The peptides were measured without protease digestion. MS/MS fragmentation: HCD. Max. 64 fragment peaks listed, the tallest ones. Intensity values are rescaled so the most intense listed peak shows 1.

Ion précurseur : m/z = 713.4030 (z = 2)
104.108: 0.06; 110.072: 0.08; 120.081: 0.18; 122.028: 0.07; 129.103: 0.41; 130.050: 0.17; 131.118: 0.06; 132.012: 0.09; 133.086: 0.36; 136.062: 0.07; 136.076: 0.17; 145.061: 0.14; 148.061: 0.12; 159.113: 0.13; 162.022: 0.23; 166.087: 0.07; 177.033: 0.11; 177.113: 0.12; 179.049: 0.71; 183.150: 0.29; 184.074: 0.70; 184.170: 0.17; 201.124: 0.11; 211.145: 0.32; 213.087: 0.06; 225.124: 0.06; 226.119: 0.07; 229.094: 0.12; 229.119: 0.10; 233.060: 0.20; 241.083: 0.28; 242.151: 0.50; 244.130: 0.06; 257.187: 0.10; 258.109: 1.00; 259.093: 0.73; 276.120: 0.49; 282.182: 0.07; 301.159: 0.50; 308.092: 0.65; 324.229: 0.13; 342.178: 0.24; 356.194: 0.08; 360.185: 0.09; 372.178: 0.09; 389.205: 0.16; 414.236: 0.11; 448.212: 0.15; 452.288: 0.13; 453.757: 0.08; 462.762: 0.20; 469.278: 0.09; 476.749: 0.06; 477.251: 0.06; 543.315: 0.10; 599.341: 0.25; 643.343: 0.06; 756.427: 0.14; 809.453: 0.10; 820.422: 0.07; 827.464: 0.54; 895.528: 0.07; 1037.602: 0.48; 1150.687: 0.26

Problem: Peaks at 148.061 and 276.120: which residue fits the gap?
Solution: Observed difference: 128.059. Matching residue: glutamine (Q). Residue mass: 128.059.

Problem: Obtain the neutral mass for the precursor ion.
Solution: 1424.791 Da, where the mass equals 2 times (m/z − 1.00728).

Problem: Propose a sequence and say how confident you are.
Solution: KDLGTQLAPIIQE, 0.99

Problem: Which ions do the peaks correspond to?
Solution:
y1-H2O: 130.050
y1: 148.061
b2-H2O: 226.119
b2: 244.130
y2-H2O: 258.109
y2-NH3: 259.093
y2: 276.120
LAP internal: 282.182
PII internal: 324.229
y3-NH3: 372.178
y3: 389.205
b4: 414.236
PIIQ internal: 452.288
b9-H2O 2+: 453.757
b9 2+: 462.762
y5: 599.341
b6: 643.343
b7: 756.427
b8-H2O: 809.453
b8: 827.464
b10: 1037.602
b11: 1150.687

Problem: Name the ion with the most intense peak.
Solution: The ion observed at m/z 258.109 is y2-H2O. It represents the last 2 residues (QE), charge 1+ after loss of water.

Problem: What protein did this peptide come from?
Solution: 3-hydroxyanthranilate 3,4-dioxygenase (Haao, Q78JT3), residues 135 to 147.

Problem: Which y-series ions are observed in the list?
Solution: y1, y2, y3 and y5.

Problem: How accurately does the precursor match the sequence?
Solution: The m/z calculates to 713.4010, so the error is +2.8 ppm.